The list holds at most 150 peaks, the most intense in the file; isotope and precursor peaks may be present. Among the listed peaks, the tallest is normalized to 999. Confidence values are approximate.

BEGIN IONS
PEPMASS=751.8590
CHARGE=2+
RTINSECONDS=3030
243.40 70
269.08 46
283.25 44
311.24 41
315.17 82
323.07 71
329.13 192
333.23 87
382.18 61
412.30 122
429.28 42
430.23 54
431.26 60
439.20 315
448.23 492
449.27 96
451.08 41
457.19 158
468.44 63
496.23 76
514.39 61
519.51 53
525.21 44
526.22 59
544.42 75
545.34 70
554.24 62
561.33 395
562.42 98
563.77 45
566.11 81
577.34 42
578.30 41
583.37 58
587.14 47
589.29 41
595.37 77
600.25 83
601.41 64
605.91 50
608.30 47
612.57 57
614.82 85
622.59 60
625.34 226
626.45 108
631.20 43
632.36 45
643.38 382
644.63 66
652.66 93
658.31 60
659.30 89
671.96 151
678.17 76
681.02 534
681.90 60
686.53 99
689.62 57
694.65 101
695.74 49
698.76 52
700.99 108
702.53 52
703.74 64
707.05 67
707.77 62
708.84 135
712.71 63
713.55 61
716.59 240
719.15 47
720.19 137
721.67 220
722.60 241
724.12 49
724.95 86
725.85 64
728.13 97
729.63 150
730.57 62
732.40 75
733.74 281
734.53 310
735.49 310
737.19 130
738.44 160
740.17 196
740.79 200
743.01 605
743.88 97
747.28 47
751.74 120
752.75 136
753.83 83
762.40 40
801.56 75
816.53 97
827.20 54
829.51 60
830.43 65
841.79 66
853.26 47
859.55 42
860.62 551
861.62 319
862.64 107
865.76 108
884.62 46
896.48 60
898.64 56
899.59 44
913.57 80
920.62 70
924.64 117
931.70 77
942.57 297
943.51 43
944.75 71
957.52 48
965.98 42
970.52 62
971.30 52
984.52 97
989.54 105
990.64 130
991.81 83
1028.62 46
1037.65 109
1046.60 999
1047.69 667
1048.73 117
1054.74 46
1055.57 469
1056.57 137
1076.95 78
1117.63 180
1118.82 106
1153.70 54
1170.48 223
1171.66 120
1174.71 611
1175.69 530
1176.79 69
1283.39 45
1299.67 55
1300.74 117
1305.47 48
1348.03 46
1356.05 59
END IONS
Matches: {"AAGEGAGEIWIDEGK": "secure"}
PTMs: none | Formula: C65H99N17O24 | Calculated monoisotopic mass: 1501.7049 Da | Precursor mass error: -1.0 ppm | Backbone bonds with an ion: 13 of 14 | Organism: Butyrivibrio fibrisolvens | Measured neutral mass: 1501.703 Da
Explained peaks:
333.23: y3 +EGK
448.23: y4 +D
561.33: y5 +I
747.28: y6 +W
860.62: y7 +I
989.54: y8 +E
1046.60: y9 +G
1117.63: y10 +A
1174.71: y11 +G
652.66: y12 2+ +E
681.02: y13 2+ +G
716.59: y14 2+ +A
329.13: b4
457.19: b6 +GA
514.39: b7 +G
643.38: b8 +E
942.57: b10 +IW
1055.57: b11 +I
1170.48: b12 +D
1299.67: b13 +E
315.17: y3-H2O
430.23: y4-H2O
1028.62: y9-H2O
311.24: b4-H2O
439.20: b6-H2O
496.23: b7-H2O
625.34: b8-H2O
738.44: b9-H2O
1037.65: b11-H2O
429.28: a6
743.01: parent-H2O 2+
449.27: y4 isotope
562.42: y5 isotope
626.45: b8-H2O isotope
861.62: y7 isotope
943.51: b10 isotope
1047.69: y9 isotope
1056.57: b11 isotope
1118.82: y10 isotope
1171.66: b12 isotope
1175.69: y11 isotope

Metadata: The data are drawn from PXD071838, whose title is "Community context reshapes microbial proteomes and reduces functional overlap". Pellets sonicated, supernatant proteins enriched with StrataClean beads; SDS-PAGE lanes cut and in-gel digested (pairwise pellets: S-Trap plus basic pH RP fractionation). C18 nanoLC 100 min gradient, CID on LTQ Orbitrap, Orbitrap Velos Pro or Orbitrap Elite. The protease used was trypsin. Fragmentation mode: CID. The fragment scans are low resolution (about ±0.5 m/z).